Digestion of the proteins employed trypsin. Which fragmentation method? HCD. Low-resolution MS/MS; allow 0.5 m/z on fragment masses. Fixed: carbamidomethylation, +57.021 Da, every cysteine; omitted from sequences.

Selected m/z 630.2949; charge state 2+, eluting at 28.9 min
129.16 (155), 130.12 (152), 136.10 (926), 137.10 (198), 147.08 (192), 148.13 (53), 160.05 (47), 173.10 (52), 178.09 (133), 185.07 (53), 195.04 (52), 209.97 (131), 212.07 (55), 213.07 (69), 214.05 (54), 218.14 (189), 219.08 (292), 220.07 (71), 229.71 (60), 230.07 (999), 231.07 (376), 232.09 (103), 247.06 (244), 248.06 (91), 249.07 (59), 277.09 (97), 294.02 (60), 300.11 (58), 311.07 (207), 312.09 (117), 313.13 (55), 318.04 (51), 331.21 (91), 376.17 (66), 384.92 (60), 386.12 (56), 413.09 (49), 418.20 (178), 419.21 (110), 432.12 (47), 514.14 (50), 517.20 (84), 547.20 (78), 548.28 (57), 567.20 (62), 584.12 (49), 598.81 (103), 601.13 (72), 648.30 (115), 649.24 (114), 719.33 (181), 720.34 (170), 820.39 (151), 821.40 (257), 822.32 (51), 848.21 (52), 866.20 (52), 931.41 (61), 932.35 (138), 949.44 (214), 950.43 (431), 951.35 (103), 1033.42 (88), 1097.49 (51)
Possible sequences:
- YM[Oxidation]ETATESLAK 0.99
PTMs: oxidation on M2 | Elemental formula: C53H86N12O21S | Calculated mass: 1258.5751 Da | Intensity explained: 23% | Bond coverage: 9 of 10 | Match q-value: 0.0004 | Precursor neutral mass: 1258.575 Da | Residues the ladder does not order: Y1-M2
Fragment annotation: 129.16 -> y1-H2O | 147.08 -> y1 | 218.14 -> y2 | 294.02 -> b2-NH3 | 311.07 -> b2 | 331.21 -> y3 | 418.20 -> y4 | 547.20 -> y5 | 648.30 -> y6 | 719.33 -> y7 | 820.39 -> y8 | 931.41 -> y9-H2O | 932.35 -> y9-NH3 | 949.44 -> y9